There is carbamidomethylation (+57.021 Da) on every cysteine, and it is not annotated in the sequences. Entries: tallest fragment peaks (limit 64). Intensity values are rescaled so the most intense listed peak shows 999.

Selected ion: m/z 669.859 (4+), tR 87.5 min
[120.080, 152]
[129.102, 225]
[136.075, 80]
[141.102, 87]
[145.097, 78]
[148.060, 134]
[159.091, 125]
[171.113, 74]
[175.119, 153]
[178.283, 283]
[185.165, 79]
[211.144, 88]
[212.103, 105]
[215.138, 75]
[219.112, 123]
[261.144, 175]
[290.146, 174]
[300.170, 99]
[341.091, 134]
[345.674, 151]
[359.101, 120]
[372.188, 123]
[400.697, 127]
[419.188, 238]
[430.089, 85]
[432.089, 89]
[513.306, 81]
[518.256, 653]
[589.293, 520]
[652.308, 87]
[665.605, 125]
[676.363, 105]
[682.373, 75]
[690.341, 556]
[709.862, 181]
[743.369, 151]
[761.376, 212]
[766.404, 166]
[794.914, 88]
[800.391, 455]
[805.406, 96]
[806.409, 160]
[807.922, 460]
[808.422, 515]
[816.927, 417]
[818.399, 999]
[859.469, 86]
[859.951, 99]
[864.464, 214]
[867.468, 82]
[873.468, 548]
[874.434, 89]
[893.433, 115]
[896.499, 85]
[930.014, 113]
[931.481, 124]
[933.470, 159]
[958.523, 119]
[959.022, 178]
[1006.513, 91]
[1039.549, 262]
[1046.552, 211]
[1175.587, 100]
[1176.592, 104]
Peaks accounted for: 136.075: imm. Y | 171.113: internal-LG | 175.119: y1 | 215.138: internal-LT | 290.146: y2 | 345.674: y6 2+ | 372.188: y7-H2O 2+ | 400.697: y8-H2O 2+ | 419.188: y3 | 513.306: b5 | 518.256: y4 | 589.293: y5 | 665.605: parent-NH3 4+ | 676.363: b6 | 690.341: y6 | 709.862: b12 2+ | 743.369: y7-H2O | 761.376: y7 | 766.404: b13 2+ | 800.391: y8-H2O | 805.406: b7 | 807.922: b14-H2O 2+ | 808.422: b14-H2O 2+ iso1 | 816.927: b14 2+ | 818.399: y8 | 864.464: b15-H2O 2+ | 873.468: b15 2+ | 930.014: b16 2+ | 931.481: y9 | 933.470: b8 | 958.523: b17 2+ | 959.022: b17 2+ iso1 | 1046.552: b9 | 1175.587: b10 | 1176.592: b10 iso1
Match: KLAEAYEQIEKDLTLLGATAVEDR (prob. 99%)
PTMs: none
Chemical formula: C117H194N30O41
Calculated mass: 2675.4018 Da
Backbone bonds with an ion: 18 of 23
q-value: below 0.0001
Protein's organism: Homo sapiens
Observed mass: 2675.407 Da
Residues whose order the peaks leave open: K1-A5, K11-D12

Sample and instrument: Derived from Homo sapiens. Sample conditions: strain: U2OS; material: cells; genotype: overexpression of TMEM55B-GFP; extract: GFP immunoprecipitation, gel bands. Enzymatic digestion was performed using trypsin. Precursors were fragmented using HCD; instrument: Orbitrap Fusion Lumos.